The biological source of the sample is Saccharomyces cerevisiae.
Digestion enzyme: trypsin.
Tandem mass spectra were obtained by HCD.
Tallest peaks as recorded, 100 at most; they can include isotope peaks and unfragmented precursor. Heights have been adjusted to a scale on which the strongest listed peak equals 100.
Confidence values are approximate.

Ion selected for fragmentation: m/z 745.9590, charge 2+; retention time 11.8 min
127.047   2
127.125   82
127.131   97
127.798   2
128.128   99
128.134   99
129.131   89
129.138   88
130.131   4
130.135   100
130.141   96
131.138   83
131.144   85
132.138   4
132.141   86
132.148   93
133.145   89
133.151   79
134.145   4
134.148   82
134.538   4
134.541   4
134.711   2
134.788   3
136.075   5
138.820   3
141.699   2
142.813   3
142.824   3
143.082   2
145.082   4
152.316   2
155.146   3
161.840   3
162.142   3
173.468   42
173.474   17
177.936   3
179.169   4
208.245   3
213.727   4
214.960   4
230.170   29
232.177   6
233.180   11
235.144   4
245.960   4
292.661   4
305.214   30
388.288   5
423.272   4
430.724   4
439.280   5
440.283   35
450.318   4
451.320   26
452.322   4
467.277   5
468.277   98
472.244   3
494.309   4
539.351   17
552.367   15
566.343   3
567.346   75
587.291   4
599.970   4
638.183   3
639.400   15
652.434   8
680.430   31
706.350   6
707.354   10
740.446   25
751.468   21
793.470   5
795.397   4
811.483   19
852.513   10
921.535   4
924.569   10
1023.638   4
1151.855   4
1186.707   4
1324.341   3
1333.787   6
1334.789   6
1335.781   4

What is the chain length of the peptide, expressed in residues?
A total of 8 residues.

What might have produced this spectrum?
[iTRAQ8plex]-YVIATSTK[iTRAQ8plex]
Estimated probability: 99%

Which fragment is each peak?
* 451.320 = y1 +K[iTRAQ8plex]
* 552.367 = y2 +T
* 639.400 = y3 +S
* 740.446 = y4 +T
* 811.483 = y5 +A
* 924.569 = y6 +I
* 1023.638 = y7 +V
* 468.277 = b1 +[iTRAQ8plex]-Y
* 567.346 = b2 +V
* 680.430 = b3 +I
* 751.468 = b4 +A
* 852.513 = b5 +T
* 793.470 = y5-H2O
* 921.535 = b6-H2O
* 440.283 = a1
* 539.351 = a2
* 652.434 = a3
* 136.075 = imm(Y)
* 305.214 = tag ion
* 452.322 = y1 iso1

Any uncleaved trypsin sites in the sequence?
Missed cleavages: none.

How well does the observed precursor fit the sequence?
m/z (calc) = 745.9556; error = +4.6 ppm.